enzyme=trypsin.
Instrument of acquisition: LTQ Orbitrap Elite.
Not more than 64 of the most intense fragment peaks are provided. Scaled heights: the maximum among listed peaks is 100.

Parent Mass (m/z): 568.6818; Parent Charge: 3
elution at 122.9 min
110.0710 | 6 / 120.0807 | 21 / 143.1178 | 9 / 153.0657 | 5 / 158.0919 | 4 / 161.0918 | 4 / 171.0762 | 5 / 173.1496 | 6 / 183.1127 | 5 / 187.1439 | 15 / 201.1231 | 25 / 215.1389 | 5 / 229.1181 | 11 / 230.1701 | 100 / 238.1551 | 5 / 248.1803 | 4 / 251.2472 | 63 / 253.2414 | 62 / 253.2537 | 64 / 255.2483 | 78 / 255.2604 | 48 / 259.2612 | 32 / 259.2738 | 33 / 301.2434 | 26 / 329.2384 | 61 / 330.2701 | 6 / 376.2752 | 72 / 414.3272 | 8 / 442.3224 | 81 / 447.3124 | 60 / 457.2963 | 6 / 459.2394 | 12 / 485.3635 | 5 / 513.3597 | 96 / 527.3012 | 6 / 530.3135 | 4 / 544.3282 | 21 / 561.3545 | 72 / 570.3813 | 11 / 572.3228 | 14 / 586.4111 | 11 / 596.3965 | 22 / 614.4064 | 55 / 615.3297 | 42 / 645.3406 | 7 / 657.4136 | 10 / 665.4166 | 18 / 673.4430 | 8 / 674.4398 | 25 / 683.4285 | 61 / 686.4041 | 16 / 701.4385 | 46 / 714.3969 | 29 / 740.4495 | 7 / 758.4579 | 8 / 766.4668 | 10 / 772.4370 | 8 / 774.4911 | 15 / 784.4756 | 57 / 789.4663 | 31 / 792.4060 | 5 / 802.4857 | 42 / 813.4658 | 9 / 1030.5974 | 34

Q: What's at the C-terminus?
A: Residue: lysine (K).

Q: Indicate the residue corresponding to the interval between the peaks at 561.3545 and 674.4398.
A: The match is leucine or isoleucine (L/I): gap 113.0853, residue mass 113.0841.

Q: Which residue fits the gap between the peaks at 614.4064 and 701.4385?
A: Gap of 87.0321 observed, consistent with residue mass 87.0320 for serine (S).

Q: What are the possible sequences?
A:
#1 [TMT6plex]-VIATSTIDLNAK[TMT6plex]: 99%

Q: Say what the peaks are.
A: 187.1439: TI-CO internal | 201.1231: ID-CO internal | 215.1389: TI internal | 229.1181: ID internal | 230.1701: intact tag | 301.2434: a1 | 329.2384: b1 | 376.2752: y1 | 414.3272: a2 | 442.3224: b2 | 447.3124: y2 | 485.3635: a3 | 513.3597: b3 | 544.3282: y3-NH3 | 561.3545: y3 | 586.4111: a4 | 596.3965: b4-H2O | 614.4064: b4 | 657.4136: y4-NH3 | 673.4430: a5 | 674.4398: y4 | 683.4285: b5-H2O | 701.4385: b5 | 772.4370: y5-NH3 | 774.4911: a6 | 784.4756: b6-H2O | 789.4663: y5 | 802.4857: b6 | 1030.5974: b8

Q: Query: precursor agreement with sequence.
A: The calculated value is m/z 568.6818, and the resulting error is +0.1 ppm.

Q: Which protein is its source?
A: Vitellogenin domain-containing protein (MGAL_10B068583, A0A8B6DJL7), residues 683 to 694.